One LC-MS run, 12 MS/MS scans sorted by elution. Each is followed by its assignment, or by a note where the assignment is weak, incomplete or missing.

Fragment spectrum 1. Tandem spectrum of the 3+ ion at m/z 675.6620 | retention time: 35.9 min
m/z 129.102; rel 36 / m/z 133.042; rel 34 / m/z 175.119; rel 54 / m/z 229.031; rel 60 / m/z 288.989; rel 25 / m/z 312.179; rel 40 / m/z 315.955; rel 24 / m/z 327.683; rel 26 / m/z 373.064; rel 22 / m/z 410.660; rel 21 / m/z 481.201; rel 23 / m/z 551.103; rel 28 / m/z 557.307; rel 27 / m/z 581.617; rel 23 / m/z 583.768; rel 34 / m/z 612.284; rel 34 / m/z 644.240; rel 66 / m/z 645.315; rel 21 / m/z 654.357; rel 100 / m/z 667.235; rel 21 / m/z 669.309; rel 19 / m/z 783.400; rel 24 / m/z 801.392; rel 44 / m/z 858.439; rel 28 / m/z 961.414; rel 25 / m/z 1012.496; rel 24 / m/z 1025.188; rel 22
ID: KSSEGGVGVGPGGGDEPPTSPR as its M+1 isotope
Reliability: very likely
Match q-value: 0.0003
Order taken from the database: K1-V7, G8-V9, P11-G12, G13-D15, P18-P21
Peaks accounted for:
175.119 → y1
327.683 → y6²⁺
557.307 → y5
583.768 → y12²⁺
612.284 → y13²⁺
645.315 → b7
654.357 → y6
783.400 → y7
858.439 → b10
1012.496 → b12

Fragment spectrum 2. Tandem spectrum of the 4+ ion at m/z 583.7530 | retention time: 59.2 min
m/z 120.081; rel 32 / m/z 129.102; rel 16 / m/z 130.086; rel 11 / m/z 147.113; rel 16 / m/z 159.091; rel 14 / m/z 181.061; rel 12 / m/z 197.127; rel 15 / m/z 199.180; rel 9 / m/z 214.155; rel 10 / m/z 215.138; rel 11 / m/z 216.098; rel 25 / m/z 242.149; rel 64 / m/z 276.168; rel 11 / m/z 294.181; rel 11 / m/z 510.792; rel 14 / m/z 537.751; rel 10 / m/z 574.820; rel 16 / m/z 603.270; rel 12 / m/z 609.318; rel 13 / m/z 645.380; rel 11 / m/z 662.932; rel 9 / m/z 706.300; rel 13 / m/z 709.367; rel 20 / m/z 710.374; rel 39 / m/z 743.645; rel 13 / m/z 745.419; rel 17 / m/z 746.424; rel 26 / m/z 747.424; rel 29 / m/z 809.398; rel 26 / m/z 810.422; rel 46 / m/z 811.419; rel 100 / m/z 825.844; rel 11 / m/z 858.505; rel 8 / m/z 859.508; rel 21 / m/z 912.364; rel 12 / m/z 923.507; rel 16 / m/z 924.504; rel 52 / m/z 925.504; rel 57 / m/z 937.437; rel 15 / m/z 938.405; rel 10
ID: SQLESHSDQN[Deamidated]MHQAEEWFK
Reliability: likely
Other contenders: SQLESHSDQ[Deamidated]NMHQAEEWFK (long shot)
Same sequence; the site is what is uncertain.
Peaks accounted for, assuming the first:
120.081 → Imm-F
129.102 → y1-H2O
130.086 → y1-NH3
147.113 → y1
159.091 → Imm-W
216.098 → b2
276.168 → y2-H2O
294.181 → y2
537.751 → y8²⁺
603.270 → y9²⁺
706.300 → y17³⁺
825.844 → y13²⁺
937.437 → y7

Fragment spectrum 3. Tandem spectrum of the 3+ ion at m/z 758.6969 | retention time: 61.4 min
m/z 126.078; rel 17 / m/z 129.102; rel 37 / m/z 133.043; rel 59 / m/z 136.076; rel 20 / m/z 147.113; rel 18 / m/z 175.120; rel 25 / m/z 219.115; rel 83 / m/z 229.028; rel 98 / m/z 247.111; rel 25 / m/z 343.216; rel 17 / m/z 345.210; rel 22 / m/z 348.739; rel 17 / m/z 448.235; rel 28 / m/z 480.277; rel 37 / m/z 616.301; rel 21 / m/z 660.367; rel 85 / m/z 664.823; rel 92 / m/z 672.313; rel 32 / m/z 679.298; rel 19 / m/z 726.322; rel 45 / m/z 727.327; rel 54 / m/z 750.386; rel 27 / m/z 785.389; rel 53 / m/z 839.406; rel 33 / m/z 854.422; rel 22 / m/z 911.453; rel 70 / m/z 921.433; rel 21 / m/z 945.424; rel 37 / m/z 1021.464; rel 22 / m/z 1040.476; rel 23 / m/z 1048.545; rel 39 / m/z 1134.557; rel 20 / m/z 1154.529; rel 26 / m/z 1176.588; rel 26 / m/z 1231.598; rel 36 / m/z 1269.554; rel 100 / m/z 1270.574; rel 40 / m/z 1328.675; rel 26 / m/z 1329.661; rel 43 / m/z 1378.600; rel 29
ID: HQSYVGLC[Carbamidomethyl]PPLEETETSPTK as its M+1 isotope
Reliability: very likely
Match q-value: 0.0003
Order taken from the database: H1-G6, E12-T16, P18-T19
Peaks accounted for:
129.102 → y1-H2O
133.043 → Imm-C(cam)
136.076 → Imm-Y
147.113 → y1
345.210 → y3
616.301 → y11²⁺
664.823 → y12²⁺
672.313 → b6
785.389 → b7
921.433 → b16²⁺
945.424 → b8
1021.464 → y9
1134.557 → y10
1231.598 → y11
1328.675 → y12

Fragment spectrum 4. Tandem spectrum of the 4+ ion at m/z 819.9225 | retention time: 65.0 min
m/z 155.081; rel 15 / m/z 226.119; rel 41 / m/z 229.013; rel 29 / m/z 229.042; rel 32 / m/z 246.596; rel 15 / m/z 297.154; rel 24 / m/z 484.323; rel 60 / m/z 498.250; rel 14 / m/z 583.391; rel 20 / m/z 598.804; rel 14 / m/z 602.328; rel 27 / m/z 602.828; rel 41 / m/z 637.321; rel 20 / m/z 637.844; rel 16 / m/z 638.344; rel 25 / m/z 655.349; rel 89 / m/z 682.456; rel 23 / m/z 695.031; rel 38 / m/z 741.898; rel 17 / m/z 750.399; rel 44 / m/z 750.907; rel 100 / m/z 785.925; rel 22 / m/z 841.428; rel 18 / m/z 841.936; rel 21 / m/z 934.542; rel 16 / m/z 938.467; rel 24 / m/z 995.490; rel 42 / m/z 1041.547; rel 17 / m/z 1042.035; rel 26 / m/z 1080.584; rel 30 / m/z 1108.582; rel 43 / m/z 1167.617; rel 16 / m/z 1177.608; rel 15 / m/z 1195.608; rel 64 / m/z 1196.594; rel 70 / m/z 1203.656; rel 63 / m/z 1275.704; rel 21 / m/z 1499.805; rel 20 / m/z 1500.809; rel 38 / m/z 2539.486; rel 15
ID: RVASGPSPGEGISPQSAQAPQAPGDN[Deamidated]HVVPVLR
Reliability: very likely
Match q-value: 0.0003
Order taken from the database: R1-S7, P8-E10, P14-Q18, P20-Q21, P23-D25, N26-H27, P30-R33
Peaks accounted for:
155.081 → internal-GP
226.119 → internal-PQ
297.154 → internal-QAP
484.323 → y4
498.250 → b11²⁺
583.391 → y5
602.328 → y11²⁺
637.844 → y12²⁺
638.344 → y12²⁺ iso1
655.349 → b7
682.456 → y6
741.898 → y14-NH3²⁺
750.399 → y14²⁺
785.925 → y15²⁺
841.428 → y16-NH3²⁺
841.936 → y16-NH3²⁺ iso1
934.542 → y8
938.467 → b10
995.490 → b11
1041.547 → y20²⁺
1080.584 → a12
1108.582 → b12
1167.617 → a13
1177.608 → b13-H2O
1195.608 → b13
1203.656 → y11
1499.805 → y14

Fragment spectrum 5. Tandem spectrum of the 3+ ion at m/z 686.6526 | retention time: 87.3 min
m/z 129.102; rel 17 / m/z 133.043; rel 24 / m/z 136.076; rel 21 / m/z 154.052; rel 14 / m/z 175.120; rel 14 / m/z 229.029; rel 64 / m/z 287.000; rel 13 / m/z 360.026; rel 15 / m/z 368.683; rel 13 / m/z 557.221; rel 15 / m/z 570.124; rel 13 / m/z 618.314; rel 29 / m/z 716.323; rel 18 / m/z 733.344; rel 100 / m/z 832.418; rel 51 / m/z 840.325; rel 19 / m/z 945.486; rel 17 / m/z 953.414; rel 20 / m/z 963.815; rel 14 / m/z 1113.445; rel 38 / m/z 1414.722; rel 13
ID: GYGHYFDLC[Carbamidomethyl]LVN[Deamidated]SNLER
Reliability: likely
Other contenders: GYGHYFDLC[Carbamidomethyl]LVNSN[Deamidated]LER (long shot)
Same sequence; the site is what is uncertain.
Peaks accounted for, assuming the first:
133.043 → Imm-C(cam)
136.076 → Imm-Y
175.120 → y1
557.221 → b9²⁺
618.314 → y5
716.323 → y6-NH3
733.344 → y6
832.418 → y7
840.325 → b7
945.486 → y8
953.414 → b8
1113.445 → b9

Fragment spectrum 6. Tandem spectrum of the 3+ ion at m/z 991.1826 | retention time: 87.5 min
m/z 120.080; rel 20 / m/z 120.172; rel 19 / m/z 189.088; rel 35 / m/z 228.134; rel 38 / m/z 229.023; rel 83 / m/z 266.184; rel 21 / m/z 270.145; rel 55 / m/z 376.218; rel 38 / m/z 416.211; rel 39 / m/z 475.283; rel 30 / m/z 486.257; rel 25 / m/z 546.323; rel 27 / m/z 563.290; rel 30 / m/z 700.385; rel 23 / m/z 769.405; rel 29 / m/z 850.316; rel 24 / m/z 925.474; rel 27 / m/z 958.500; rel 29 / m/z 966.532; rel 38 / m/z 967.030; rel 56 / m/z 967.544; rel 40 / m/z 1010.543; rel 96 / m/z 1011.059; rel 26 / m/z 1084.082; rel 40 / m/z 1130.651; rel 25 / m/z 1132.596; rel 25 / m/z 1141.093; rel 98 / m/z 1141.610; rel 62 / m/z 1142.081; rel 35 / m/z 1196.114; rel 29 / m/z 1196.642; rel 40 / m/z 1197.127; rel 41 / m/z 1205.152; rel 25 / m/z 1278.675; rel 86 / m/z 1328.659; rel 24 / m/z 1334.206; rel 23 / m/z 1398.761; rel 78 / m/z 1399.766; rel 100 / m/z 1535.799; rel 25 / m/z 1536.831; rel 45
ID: TSVQFQNFSPTVVHPGDLQ[Deamidated]TQLAVQTK
Reliability: toss-up
Other contenders: TSVQFQNFSPTVVHPGDLQTQ[Deamidated]LAVQTK (toss-up)
Same sequence; the site is what is uncertain.
Peaks accounted for, assuming the first:
120.080 → Imm-F
189.088 → b2
228.134 → internal-VQ
270.145 → b3-H2O
376.218 → y3
416.211 → b4
475.283 → y4
546.323 → y5
563.290 → b5
700.385 → y13²⁺
958.500 → y18-NH3²⁺
967.030 → y18²⁺
1010.543 → y19²⁺
1084.082 → y20²⁺
1130.651 → y10
1132.596 → y21-NH3²⁺
1141.093 → y21²⁺
1196.114 → y22-H2O²⁺
1196.642 → y22-NH3²⁺
1205.152 → y22²⁺
1278.675 → y23²⁺
1334.206 → y24-NH3²⁺
1399.766 → y13
1536.831 → y14

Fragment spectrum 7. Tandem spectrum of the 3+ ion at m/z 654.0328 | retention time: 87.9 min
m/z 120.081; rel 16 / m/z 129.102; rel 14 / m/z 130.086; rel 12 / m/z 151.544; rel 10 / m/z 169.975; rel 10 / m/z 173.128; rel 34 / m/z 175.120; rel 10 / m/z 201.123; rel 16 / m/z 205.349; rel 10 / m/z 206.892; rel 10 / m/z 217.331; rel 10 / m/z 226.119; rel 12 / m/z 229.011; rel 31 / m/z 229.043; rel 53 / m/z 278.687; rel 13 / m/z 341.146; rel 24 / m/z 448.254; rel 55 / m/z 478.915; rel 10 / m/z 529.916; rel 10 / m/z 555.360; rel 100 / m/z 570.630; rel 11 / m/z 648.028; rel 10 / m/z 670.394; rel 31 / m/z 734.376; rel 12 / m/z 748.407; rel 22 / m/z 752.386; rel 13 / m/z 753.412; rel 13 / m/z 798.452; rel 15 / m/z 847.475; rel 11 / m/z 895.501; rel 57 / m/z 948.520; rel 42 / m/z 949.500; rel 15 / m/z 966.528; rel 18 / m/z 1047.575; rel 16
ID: SIVDLHSITVPQDPAVLR
Reliability: very likely
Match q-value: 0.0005
Order taken from the database: S1-I2, V3-S7, I8-T9, P14-L17
Peaks accounted for:
173.128 → a2
175.120 → y1
201.123 → b2
226.119 → internal-PQ
341.146 → internal-PQD
448.254 → y8²⁺
555.360 → y5
648.028 → prec-H2O³⁺
670.394 → y6
734.376 → b7-H2O
752.386 → b7
798.452 → y7
847.475 → b8-H2O
895.501 → y8
948.520 → b9-H2O
966.528 → b9
1047.575 → b10-H2O

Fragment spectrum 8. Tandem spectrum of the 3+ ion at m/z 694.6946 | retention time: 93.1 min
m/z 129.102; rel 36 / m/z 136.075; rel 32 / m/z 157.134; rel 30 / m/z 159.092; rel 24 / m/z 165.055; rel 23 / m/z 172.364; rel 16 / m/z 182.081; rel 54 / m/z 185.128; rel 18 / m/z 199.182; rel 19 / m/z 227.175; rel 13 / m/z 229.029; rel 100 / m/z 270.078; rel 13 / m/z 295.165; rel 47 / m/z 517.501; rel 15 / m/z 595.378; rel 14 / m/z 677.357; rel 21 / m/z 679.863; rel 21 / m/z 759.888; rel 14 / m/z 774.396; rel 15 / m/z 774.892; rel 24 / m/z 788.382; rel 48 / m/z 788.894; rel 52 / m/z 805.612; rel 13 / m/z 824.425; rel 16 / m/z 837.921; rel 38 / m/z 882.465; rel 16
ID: KEAYGKPVDIWAC[Carbamidomethyl]GVILY
Reliability: very likely
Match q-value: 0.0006
Order taken from the database: K1-K6, P7-A12
Peaks accounted for:
136.075 → Imm-Y
159.092 → Imm-W
182.081 → y1
199.182 → internal-IL-CO
227.175 → internal-IL
295.165 → y2
677.357 → b6
679.863 → b12²⁺
759.888 → b13²⁺
788.382 → b14²⁺
837.921 → b15²⁺

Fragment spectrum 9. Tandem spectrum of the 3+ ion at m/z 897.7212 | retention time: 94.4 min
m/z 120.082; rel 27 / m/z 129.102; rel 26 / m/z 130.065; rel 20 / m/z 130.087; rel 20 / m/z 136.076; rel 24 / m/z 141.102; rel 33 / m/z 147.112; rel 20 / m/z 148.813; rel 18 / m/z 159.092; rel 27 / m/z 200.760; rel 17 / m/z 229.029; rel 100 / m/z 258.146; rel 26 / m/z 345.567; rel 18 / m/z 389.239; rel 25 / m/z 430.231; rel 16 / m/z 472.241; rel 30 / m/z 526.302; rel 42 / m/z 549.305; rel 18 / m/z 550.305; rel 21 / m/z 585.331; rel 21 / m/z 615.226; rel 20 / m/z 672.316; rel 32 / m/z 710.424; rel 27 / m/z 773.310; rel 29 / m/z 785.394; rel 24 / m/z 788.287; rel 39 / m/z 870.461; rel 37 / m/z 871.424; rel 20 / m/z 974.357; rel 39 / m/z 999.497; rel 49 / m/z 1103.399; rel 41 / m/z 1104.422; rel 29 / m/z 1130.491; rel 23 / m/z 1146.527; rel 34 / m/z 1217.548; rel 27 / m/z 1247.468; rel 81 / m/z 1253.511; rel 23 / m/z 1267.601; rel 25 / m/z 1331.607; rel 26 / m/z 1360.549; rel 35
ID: [Carbamidomethyl]-KPDC[Carbamidomethyl]DDWESGLNAM[Oxidation]EC[Carbamidomethyl]ALHLEK
Reliability: long shot
Other contenders: K[Carbamidomethyl]PDC[Carbamidomethyl]DDWESGLNAM[Oxidation]EC[Carbamidomethyl]ALHLEK (long shot); KPD[Carbamidomethyl]C[Carbamidomethyl]DDWESGLNAM[Oxidation]EC[Carbamidomethyl]ALHLEK (long shot); KPDC[Carbamidomethyl]D[Carbamidomethyl]DWESGLNAM[Oxidation]EC[Carbamidomethyl]ALHLEK (long shot)
Same sequence; the site is what is uncertain.
Peaks accounted for, assuming the first:
129.102 → y1-H2O
130.087 → y1-NH3
147.112 → y1
159.092 → Imm-W
258.146 → y2-H2O
389.239 → y3
526.302 → y4
615.226 → b10-H2O²⁺
710.424 → y6
773.310 → b13²⁺
788.287 → b6
870.461 → y7
974.357 → b7
999.497 → y8
1103.399 → b8
1146.527 → y9
1217.548 → y10
1247.468 → b10
1253.511 → y21²⁺
1267.601 → y11-CH4SO
1331.607 → y11
1360.549 → b11

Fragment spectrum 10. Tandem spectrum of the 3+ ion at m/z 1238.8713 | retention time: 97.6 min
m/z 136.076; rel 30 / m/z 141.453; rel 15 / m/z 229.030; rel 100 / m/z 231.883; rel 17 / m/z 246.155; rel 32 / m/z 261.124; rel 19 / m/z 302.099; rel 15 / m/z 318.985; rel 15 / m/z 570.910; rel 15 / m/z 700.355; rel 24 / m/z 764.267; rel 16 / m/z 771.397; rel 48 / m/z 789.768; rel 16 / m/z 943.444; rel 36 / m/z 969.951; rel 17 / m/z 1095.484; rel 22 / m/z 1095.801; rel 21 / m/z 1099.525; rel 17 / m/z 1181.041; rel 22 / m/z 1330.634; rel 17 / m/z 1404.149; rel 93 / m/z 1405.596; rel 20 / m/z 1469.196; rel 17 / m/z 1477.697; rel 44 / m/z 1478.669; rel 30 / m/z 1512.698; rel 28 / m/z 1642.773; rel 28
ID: GEDEPYSEPYADYGGLQEHVYEEIGDAPELDAR as its M+1 isotope
Reliability: very likely
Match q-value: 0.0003
Order taken from the database: G1-D3, E4-E8, P9-D12, G14-V20, Y21-I24, G25-D26, P28-D31, A32-R33
Peaks accounted for:
136.076 → Imm-Y
246.155 → y2
261.124 → internal-PY
302.099 → b3
700.355 → y6
771.397 → y7
943.444 → y9
1099.525 → y20²⁺
1181.041 → y21²⁺
1404.149 → y25²⁺
1405.596 → b25-H2O²⁺
1477.697 → y13

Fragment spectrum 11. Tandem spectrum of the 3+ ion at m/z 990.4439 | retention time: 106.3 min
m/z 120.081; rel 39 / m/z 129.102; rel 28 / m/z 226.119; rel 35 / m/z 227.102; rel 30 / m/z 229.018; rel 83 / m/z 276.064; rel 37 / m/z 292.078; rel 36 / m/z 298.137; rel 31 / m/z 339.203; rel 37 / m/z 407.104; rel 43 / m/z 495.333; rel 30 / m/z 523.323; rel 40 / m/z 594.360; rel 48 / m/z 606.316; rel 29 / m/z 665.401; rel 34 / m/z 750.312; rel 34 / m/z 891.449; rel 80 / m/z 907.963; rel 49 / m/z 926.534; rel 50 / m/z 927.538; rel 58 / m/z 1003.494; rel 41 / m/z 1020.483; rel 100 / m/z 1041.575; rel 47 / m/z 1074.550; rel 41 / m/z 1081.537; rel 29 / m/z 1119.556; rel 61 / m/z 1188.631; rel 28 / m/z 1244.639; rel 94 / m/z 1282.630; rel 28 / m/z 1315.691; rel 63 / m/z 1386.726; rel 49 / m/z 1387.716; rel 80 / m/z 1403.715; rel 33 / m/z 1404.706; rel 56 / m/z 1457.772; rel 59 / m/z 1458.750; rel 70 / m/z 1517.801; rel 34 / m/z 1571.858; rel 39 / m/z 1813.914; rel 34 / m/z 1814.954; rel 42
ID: MC[Carbamidomethyl]DP[Oxidation]GMTAFEPEALGNLVEGLDFHRF
Reliability: toss-up
Other contenders: MC[Carbamidomethyl]DPGM[Oxidation]TAFEPEALGNLVEGLDFHRF (long shot)
Same sequence; the site is what is uncertain.
Peaks accounted for, assuming the first:
120.081 → Imm-F
292.078 → b2
298.137 → internal-PEA
407.104 → b3
606.316 → y4
891.449 → y7
1020.483 → y8
1119.556 → y9
1403.715 → y12
1813.914 → y16

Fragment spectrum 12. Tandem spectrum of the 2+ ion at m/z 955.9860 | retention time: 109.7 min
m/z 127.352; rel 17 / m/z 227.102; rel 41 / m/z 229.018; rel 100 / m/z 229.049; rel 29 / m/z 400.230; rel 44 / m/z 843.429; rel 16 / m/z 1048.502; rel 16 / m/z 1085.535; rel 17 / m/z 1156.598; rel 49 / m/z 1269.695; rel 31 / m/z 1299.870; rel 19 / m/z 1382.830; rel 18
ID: DWPEILAELTNLDPQR as its M+1 isotope
Reliability: very likely
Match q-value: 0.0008
Order taken from the database: D1-I5, A7-L9, T10-D13, P14-R16
Peaks accounted for:
400.230 → y3
843.429 → y7
1156.598 → y10
1269.695 → y11

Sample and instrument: The origin of the sample is Homo sapiens. Protein cleavage by trypsin. MS/MS on Orbitrap Eclipse, fragmentation by HCD.